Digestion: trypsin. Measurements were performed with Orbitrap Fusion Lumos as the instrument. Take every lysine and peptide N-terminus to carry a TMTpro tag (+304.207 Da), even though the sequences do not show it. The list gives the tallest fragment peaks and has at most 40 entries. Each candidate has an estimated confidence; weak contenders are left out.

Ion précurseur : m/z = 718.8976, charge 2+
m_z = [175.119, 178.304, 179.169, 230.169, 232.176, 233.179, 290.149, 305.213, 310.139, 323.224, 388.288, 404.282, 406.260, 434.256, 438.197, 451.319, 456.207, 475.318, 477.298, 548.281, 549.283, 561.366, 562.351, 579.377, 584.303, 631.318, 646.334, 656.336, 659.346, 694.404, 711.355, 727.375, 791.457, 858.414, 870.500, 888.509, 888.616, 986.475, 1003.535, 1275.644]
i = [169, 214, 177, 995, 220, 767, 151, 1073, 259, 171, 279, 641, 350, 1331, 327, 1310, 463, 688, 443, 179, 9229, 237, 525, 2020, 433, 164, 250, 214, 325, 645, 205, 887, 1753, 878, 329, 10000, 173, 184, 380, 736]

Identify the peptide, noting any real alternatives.
EDPPDQK
Reliability: almost certain, 99%

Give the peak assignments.
* 888.51 = y_5
* 549.28 = b_2
* 579.38 = y_2
* 791.46 = y_4
* 434.26 = b_1
* 451.32 = y_1
* 305.21 = intact tag
* 858.41 = b_5
* 694.40 = y_3
* 562.35 = y_2-NH3
* 1003.54 = y_6
* 406.26 = a_1
* 870.50 = y_5-H2O
* 438.20 = internal PPDQ
* 310.14 = internal DPP
* 646.33 = b_3
* 561.37 = y_2-H2O
* 986.48 = b_6

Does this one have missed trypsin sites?
None were missed.

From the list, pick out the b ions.
b1, b2, b3, b5 and b6.

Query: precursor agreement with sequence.
The error is +0.2 ppm, given a calculated m/z of 718.8975.

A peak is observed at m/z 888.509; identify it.
The ion observed at m/z 888.509 is y_5. It represents the last 5 residues (PPDQK), charge 1+.